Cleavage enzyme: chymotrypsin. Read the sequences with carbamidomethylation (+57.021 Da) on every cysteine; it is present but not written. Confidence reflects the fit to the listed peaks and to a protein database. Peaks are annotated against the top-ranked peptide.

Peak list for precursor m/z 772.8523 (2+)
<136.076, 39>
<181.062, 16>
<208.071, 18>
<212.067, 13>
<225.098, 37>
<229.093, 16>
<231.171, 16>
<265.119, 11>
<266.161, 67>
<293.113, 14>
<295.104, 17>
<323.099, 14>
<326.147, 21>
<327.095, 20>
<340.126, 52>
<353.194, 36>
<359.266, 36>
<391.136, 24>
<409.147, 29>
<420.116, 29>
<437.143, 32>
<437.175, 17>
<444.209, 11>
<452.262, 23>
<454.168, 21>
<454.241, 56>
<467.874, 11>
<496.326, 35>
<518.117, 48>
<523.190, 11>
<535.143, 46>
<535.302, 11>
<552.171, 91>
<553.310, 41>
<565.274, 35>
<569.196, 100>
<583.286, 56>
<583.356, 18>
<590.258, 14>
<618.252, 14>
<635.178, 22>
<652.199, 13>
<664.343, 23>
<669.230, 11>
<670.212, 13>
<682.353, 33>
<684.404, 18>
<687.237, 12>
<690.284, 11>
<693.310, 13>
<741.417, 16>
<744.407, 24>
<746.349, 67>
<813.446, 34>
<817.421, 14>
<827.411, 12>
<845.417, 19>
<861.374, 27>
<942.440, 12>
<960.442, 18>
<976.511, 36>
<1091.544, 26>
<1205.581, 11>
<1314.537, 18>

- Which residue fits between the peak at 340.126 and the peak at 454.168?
  Observed 114.042, residue mass 114.043, matched to asparagine (N).

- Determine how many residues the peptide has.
  It has 13 residues.

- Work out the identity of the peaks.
  231.171 y2 | 359.266 y3 | 496.326 y4 | 583.356 y5 | 684.404 y6 | 813.446 y7 | 976.511 y8 | 1091.544 y9 | 1205.581 y10 | 340.126 b3 | 454.168 b4 | 569.196 b5 | 1314.537 b11 | 208.071 b2-H2O | 323.099 b3-NH3 | 437.143 b4-NH3 | 552.171 b5-NH3 | 326.147 internal-TSH | 353.194 internal-SHK | 452.262 internal-SHKV | 454.241 internal-TSHK | 136.076 Y immonium

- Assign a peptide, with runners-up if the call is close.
  (-17.03)-QNNNDYETSHKVL 99%

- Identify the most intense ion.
  m/z 569.196 is b5: the first 5 residues (QNNND), charge 1+.

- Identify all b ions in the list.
  b3, b4, b5 and b11.